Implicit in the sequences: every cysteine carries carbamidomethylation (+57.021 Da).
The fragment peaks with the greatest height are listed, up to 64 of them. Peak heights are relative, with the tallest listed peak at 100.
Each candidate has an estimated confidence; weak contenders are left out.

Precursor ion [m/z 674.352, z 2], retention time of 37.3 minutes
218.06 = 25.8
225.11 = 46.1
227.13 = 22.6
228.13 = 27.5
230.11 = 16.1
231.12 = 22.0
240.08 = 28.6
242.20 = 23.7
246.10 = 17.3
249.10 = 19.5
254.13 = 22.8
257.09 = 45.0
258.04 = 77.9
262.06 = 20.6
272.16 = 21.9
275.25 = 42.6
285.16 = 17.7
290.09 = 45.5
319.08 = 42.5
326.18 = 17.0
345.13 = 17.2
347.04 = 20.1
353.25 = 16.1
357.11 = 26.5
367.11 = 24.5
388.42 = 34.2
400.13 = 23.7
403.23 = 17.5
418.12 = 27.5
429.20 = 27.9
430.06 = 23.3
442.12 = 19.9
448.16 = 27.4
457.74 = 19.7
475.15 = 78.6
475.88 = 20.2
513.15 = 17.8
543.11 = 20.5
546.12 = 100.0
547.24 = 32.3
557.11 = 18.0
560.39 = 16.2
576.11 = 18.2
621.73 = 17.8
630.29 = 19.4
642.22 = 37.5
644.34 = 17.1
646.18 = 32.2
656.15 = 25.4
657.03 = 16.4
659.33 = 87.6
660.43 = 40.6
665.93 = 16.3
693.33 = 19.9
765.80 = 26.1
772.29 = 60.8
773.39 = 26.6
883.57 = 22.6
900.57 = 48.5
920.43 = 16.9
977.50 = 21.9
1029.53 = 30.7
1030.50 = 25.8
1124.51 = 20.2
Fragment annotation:
y2-H2O	257.09
y2	275.25
b3	319.08
y3	388.42
b4	448.16
y4	475.15
y5	546.12
y5 13C	547.24
b5	576.11
y6	659.33
y6 13C	660.43
y7	772.29
y7 13C	773.39
y8	900.57
y9	1029.53
Proposed peptides:
1) TGCEQLLASIQK (near certain, 99%)
Formula: C56H98N16O20S | Calculated monoisotopic mass: 1346.6864 Da | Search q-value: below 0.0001 | Protein: Low molecular weight protein-tyrosine-phosphatase YfkJ (yfkJ, O35016) | Observed mass: 1346.689 Da | Order not shown by the fragments: T1-C3, Q11-K12

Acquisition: The sample was prepared from Bacillus subtilis subsp. subtilis NCIB 3610 = ATCC 6051 = DSM 10. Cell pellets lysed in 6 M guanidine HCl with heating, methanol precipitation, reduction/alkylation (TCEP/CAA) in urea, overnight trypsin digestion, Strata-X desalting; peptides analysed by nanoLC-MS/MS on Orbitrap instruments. Sample conditions: strain: NCIB 3610; material: pellicle biofilm cells; time: 32 h. The protease here was trypsin. Precursor fragmentation: HCD. Fragment masses are of low resolution, good to about 0.5 m/z.